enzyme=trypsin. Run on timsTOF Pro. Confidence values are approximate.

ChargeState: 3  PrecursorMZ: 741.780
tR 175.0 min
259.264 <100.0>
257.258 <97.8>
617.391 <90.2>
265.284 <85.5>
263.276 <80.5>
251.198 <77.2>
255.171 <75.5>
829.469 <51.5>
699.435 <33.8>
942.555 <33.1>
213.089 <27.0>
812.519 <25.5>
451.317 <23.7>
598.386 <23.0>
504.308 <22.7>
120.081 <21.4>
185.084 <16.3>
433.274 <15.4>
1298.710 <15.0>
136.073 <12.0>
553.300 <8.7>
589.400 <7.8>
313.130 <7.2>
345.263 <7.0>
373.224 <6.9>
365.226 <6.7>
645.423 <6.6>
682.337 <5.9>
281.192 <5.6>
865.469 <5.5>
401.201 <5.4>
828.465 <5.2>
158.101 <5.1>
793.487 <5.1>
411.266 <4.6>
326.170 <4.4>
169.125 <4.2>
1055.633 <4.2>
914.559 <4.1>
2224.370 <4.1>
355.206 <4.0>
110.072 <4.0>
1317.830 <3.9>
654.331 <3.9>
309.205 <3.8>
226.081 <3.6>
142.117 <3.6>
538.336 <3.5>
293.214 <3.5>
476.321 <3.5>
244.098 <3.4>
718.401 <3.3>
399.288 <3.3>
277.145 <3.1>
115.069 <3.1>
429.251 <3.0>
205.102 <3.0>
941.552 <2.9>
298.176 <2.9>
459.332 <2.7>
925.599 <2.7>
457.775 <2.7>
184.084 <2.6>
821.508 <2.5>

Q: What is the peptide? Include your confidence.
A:
  (tmtpro)-QAIPDIINEILTFK(tmtpro), near certain

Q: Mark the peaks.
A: imm F 120.081, internal IPD 326.170, b1 433.274, y1 451.317, b2 504.308, a3 589.400, y2 598.386, b3 617.391, internal PDIINE 682.337, y3 699.435, y4 812.519, b5 829.469, a6 914.559, y5 925.599, b6 942.555, b7 1055.633, b9 1298.710

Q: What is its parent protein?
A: Mitogen-activated protein kinase kinase kinase 4 (I79_009795, G3HGQ5), residues 680 to 693; number of other genes with the same peptide: 1.